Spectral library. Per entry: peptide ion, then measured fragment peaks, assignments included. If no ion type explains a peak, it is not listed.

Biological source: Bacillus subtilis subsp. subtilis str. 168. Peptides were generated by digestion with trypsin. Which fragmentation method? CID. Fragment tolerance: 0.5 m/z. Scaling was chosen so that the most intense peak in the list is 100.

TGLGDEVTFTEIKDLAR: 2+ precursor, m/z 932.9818
  [359.20, 14] [y(3)]
  [444.17, 6] [b(5)]
  [474.33, 11] [y(4)]
  [555.29, 6] [b(6)-H2O]
  [597.52, 6] [y(10)++]
  [602.41, 16] [y(5)]
  [603.51, 5] [y(5) isotope]
  [644.36, 6] [a(7)]
  [654.35, 11] [b(7)-H2O]
  [672.38, 8] [b(7)]
  [702.68, 9] [y(12)-H2O++]
  [711.39, 13] [y(12)++]
  [715.51, 16] [y(6)]
  [716.56, 6] [y(6) isotope]
  [755.44, 5] [b(8)-H2O]
  [773.59, 4] [b(8)]
  [797.73, 24] [y(14)++]
  [844.52, 17] [y(7)]
  [845.55, 11] [y(7) isotope]
  [854.19, 25] [y(15)++]
  [873.63, 5] [y(16)-H2O++]
  [882.71, 8] [y(16)++]
  [902.50, 12] [b(9)-H2O]
  [903.52, 5] [b(9)-H2O isotope]
  [924.13, 13] [p-H2O++]
  [945.62, 29] [y(8)]
  [946.59, 11] [y(8) isotope]
  [1092.67, 42] [y(9)]
  [1093.74, 19] [y(9) isotope]
  [1176.75, 6] [y(10)-NH3]
  [1193.75, 100] [y(10)]
  [1194.74, 53] [y(10) isotope]
  [1292.88, 32] [y(11)]
  [1293.92, 25] [y(11) isotope]
  [1421.92, 15] [y(12)]
  [1423.02, 7] [y(12) isotope]
  [1506.87, 16] [b(14)]
  [1507.99, 9] [b(14) isotope]
  [1593.92, 5] [y(14)]
  [1691.02, 4] [b(16)]
Assignment confidence: 99%

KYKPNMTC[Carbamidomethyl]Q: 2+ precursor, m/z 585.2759
  [275.14, 5] [b(2)-NH3]
  [289.05, 7] [y(2)-H2O]
  [292.15, 26] [b(2)]
  [307.07, 14] [y(2)]
  [403.27, 4] [b(3)-NH3]
  [408.17, 12] [y(3)]
  [420.26, 36] [b(3)]
  [421.25, 6] [b(3) isotope]
  [489.37, 4] [a(4)]
  [512.25, 8] [b(8)++ or y(8)-H2O++]
  [539.20, 7] [y(4)]
  [576.62, 85] [p-H2O++]
  [631.41, 7] [b(5)]
  [732.31, 5] [y(6)-H2O]
  [745.43, 6] [b(6)-NH3]
  [750.31, 100] [y(6)]
  [751.32, 29] [y(6) isotope]
  [762.40, 24] [b(6)]
  [763.43, 6] [b(6) isotope]
  [846.50, 5] [b(7)-NH3]
  [863.46, 23] [b(7)]
  [864.59, 9] [b(7) isotope]
  [878.45, 26] [y(7)]
  [879.38, 7] [y(7) isotope]
  [1006.56, 6] [b(8)-NH3]
  [1023.54, 27] [b(8)]
  [1024.57, 13] [b(8) isotope]
  [1041.49, 35] [y(8)]
  [1042.52, 13] [y(8) isotope]
Assignment confidence: 99%

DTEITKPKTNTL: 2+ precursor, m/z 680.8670
  [199.04, 6] [b(2)-H2O]
  [328.13, 33] [b(3)-H2O]
  [346.15, 25] [b(3)]
  [430.27, 7] [y(4)-H2O]
  [441.25, 8] [b(4)-H2O]
  [448.18, 5] [y(4)]
  [459.18, 16] [b(4)]
  [508.51, 16] [y(9)++]
  [542.35, 27] [b(5)-H2O]
  [543.36, 6] [b(5)-H2O isotope]
  [560.29, 21] [b(5)]
  [561.33, 5] [b(5) isotope]
  [564.02, 13] [y(10)-H2O++]
  [573.00, 27] [y(10)++]
  [576.40, 5] [y(5)]
  [623.54, 70] [y(11)++]
  [670.43, 17] [b(6)-H2O]
  [672.05, 100] [p-H2O++]
  [673.33, 50] [y(6)]
  [783.42, 8] [y(7)-H2O]
  [801.50, 32] [y(7)]
  [802.55, 9] [y(7) isotope]
  [884.56, 19] [y(8)-H2O]
  [902.60, 78] [y(8)]
  [903.59, 34] [y(8) isotope]
  [913.65, 8] [b(8)]
  [1014.59, 5] [b(9)]
  [1015.74, 17] [y(9)]
  [1016.80, 6] [y(9) isotope]
  [1144.80, 5] [y(10)]
Assignment confidence: 99%